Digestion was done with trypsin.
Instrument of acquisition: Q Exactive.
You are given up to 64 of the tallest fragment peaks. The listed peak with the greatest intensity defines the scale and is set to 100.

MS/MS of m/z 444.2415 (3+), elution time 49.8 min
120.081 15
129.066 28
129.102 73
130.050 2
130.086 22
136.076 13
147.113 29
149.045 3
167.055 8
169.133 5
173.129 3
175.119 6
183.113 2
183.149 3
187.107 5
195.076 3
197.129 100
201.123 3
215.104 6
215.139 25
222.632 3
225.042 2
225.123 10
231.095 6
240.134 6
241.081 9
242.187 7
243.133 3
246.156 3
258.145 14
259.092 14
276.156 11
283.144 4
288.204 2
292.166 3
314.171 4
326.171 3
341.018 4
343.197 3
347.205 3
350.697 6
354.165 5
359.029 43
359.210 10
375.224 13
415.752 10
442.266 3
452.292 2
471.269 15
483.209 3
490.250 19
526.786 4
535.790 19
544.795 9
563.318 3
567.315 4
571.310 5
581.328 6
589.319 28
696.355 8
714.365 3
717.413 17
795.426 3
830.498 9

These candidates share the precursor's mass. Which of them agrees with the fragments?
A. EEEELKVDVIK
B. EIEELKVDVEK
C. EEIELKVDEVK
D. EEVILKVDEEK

B. Tally of matched b and y ions: 2 for A, 11 for B, 9 for C and 3 for D.

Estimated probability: 0.99
Assigned peaks: 147.113 (y1); 276.156 (y2); 375.224 (y3); 490.250 (y4); 589.319 (y5); 717.413 (y6); 359.210 (y6++); 830.498 (y7); 415.752 (y7++); 544.795 (y9++); 243.133 (b2); 129.102 (y1-H2O); 130.086 (y1-NH3); 258.145 (y2-H2O); 571.310 (y5-H2O); 350.697 (y6-NH3++); 471.269 (y8-H2O++); 535.790 (y9-H2O++); 225.123 (b2-H2O); 354.165 (b3-H2O); 483.209 (b4-H2O); 215.139 (a2); 314.171 (int. VDV); 343.197 (int. KVD); 442.266 (int. KVDV)